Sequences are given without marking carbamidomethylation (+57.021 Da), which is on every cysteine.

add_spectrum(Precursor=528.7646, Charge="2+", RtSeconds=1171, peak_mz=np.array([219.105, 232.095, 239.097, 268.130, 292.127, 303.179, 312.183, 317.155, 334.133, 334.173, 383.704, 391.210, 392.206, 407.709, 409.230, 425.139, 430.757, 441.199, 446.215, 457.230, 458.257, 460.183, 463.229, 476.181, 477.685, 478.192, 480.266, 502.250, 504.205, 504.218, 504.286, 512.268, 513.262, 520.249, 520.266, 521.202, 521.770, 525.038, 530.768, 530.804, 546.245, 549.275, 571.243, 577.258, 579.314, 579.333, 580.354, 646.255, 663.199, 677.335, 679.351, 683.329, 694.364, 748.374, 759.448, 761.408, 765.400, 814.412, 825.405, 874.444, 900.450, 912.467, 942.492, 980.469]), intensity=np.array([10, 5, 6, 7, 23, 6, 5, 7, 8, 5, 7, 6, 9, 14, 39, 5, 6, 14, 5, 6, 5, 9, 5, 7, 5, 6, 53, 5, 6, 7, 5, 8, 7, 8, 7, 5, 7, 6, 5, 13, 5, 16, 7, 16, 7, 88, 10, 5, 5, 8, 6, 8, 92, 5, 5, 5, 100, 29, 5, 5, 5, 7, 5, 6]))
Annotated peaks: y2 +HR (312.183) | y3 +P (409.230) | y4 +A (480.266) | y5 +V (579.333) | y6 +D (694.364) | y7 +A (765.400) | y8 +F (912.467) | b3 +SGF (292.127) | b5 +AD (478.192) | b6 +V (577.258) | y3-17 (392.206) | y6-17 (677.335) | y7-17 (748.374) | b5-18 (460.183) | prec-17(2+) (520.249)
Candidate peptides: {"SGFADVAPHR": "99%"}
Calculated monoisotopic mass: 1055.5148 Da
Mass error: -0.2 ppm
Matched intensity: 57%
Backbone bonds with an ion: 7 of 9
From protein: DUF2855 domain-containing protein (CCNA_03186, A0A0H3CCH5)
Position in protein: 129-138
Protein's organism: Caulobacter vibrioides
Neutral mass: 1055.515 Da
Residues whose order the peaks leave open: S1-G2, H9-R10

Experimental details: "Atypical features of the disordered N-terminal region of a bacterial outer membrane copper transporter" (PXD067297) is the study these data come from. The sample analysed here came from Caulobacter vibrioides NA1000. Conditions of this sample: strain: NA1000; medium: PYE. enzyme=trypsin. The mass spectrometer used for acquisition was timsTOF Pro.